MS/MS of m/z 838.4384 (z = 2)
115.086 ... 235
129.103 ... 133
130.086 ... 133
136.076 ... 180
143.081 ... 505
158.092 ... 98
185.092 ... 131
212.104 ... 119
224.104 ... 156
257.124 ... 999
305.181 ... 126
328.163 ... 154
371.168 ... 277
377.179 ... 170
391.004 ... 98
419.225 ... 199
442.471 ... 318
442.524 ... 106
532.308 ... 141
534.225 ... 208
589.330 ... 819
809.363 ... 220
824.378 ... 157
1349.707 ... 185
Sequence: AANAPSGYEIIGINSAK
Assignment confidence: 0.90
Not ruled out: none found
PTMs: none
Chemical formula: C73H118N20O25
Precursor mass error: +2.7 ppm
Explained intensity: 64%
Cleavages seen: 7 of 16
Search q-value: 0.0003
Protein match: Uncharacterized protein (HMPREF9195_01399, A0AA87NSL4)
Observed mass: 1674.862 Da
Stretches of unproven order: P5-I11, S15-K17
Identified fragments: 115.086 is a2, 129.103 is y1-H2O, 130.086 is y1-NH3, 136.076 is Y immonium, 143.081 is b2, 185.092 is PS internal, 257.124 is b3, 305.181 is y3, 328.163 is b4, 419.225 is y4, 532.308 is y5, 589.330 is y6

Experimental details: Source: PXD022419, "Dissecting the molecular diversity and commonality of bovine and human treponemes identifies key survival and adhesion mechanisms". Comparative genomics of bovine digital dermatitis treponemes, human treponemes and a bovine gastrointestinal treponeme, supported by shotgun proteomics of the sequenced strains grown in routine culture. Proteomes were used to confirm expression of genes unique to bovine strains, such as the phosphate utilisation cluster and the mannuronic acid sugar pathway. Sample details: material: cell pellet. The peptides result from digestion with trypsin. These spectra were measured on Q Exactive.